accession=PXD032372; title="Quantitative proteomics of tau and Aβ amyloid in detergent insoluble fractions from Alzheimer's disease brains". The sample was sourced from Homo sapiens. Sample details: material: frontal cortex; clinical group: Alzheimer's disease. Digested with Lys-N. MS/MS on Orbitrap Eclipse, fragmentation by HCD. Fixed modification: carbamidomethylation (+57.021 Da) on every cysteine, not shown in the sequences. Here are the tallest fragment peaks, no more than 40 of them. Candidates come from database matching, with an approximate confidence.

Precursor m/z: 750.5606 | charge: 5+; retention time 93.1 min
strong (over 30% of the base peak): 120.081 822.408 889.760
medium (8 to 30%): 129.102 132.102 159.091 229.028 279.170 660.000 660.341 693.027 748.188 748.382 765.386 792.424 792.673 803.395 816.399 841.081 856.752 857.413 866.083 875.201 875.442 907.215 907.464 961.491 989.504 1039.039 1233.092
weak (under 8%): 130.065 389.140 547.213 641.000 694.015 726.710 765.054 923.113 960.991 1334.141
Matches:
1. KADRAGVLAGHDNRVSCLGVTDDGMAVATGSWDSFL, probability 0.90
Formula: C158H250N48O54S2
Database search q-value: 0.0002
Source protein: Guanine nucleotide-binding protein G(I)/G(S)/G(T) subunit beta-1 (GNB1, P62873)
Taxon: Homo sapiens
Order not fixed by the main ion series: K1-L18, V27-S34
What each peak is:
ion	m/z
Imm-F	120.081
y1	132.102
Imm-W	159.091
y2	279.170
b18^3+	641.000
b19^3+	660.000
b20^3+	693.027
b21^3+	726.710
b22^3+	765.054
b22^3+ M+1	765.386
b23^3+	803.395
b24^3+	822.408
b25^3+	866.083
b26^3+	889.760
b18^2+	960.991
b18^2+ M+1	961.491
b19^2+	989.504
b20^2+	1039.039
b24^2+	1233.092
b26^2+	1334.141